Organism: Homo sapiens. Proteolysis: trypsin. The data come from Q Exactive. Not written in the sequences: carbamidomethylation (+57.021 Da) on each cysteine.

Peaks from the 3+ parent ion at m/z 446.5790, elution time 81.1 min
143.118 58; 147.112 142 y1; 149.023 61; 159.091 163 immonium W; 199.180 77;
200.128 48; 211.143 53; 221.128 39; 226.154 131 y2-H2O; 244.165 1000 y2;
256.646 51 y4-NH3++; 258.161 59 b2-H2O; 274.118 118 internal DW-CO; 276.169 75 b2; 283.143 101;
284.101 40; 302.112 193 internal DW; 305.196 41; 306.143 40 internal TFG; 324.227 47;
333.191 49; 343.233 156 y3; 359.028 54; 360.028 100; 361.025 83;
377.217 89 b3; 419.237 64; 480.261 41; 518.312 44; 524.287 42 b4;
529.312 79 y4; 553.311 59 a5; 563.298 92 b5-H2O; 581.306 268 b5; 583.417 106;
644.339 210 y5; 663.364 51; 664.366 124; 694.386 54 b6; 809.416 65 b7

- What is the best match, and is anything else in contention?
  KFTFGLDWVPK (99%)

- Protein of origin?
  Ubiquitin carboxyl-terminal hydrolase 5 (USP5, P45974), residues 575 to 585; number of other genes with the same peptide: 1.